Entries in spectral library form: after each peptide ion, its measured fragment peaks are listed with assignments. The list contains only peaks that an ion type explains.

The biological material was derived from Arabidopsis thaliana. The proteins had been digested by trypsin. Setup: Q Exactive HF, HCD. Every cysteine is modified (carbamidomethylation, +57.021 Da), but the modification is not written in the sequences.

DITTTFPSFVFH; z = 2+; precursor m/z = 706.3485
  120.081 <36> immonium F
  156.077 <31> y1
  185.092 <28> int. PS
  187.144 <42> int. IT-CO
  201.123 <100> a2
  215.139 <25> int. IT
  229.119 <62> b2
  249.124 <6> int. TF
  303.144 <41> y2
  312.155 <9> b3-H2O
  330.165 <28> b3
  332.162 <6> int. FPS
  413.202 <16> b4-H2O
  431.227 <15> int. PSFV
  514.256 <13> b5-H2O
  733.368 <90> y6
  880.432 <26> y7
  981.472 <13> y8
  1082.543 <14> y9
  1183.576 <7> y10
Confidence: 0.99

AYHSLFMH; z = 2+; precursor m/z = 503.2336
  110.072 <100> immonium H
  120.081 <29> immonium F
  136.076 <51> immonium Y
  156.077 <94> y1
  157.078 <4> y1 M+1
  173.128 <14> int. SL-CO
  201.123 <6> int. SL
  207.113 <23> a2
  287.118 <17> y2
  348.191 <7> int. SLF
  354.159 <6> b3-H2O
  372.166 <14> b3
  377.177 <6> y6-H2O²⁺
  386.184 <24> y6²⁺
  434.183 <7> y3
  616.288 <7> y5-H2O
  634.300 <20> y5
  719.349 <6> b6
  771.361 <7> y6
Confidence: 0.98

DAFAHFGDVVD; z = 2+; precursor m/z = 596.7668
  110.071 <21> immonium H
  120.081 <32> immonium F
  134.045 <16> y1
  159.076 <11> a2
  187.071 <8> b2
  233.113 <31> y2
  285.134 <5> int. HF
  457.183 <5> int. HFGD
  542.237 <17> b5
  689.304 <17> b6
  746.329 <6> b7
  861.353 <81> b8
  932.425 <18> a9
  960.422 <100> b9
  1059.479 <7> b10
Confidence: 0.99

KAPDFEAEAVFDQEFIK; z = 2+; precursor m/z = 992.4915
  120.081 <49> immonium F
  129.102 <100> y1-H2O
  130.086 <12> y1-NH3
  147.113 <45> y1
  200.139 <15> b2
  213.087 <33> int. PD
  260.196 <35> y2
  407.265 <17> y3
  412.218 <41> b4
  489.198 <33> int. PDFE
  520.207 <10> int. FDQE
  664.362 <15> y5
  688.333 <15> b6
  689.275 <17> int. PDFEAE
  779.391 <12> y6
  892.922 <62> y15²⁺
  926.456 <35> y7
  959.453 <9> b9
  1025.526 <30> y8
  1058.529 <27> b10
  1096.581 <28> y9
  1225.619 <13> y10
  1296.640 <33> y11
  1320.632 <16> b12
  1425.695 <12> y12
  1554.732 <16> y13-H2O
  1555.706 <30> y13-NH3
  1572.760 <16> y13
  1784.857 <13> y15
Confidence: 0.99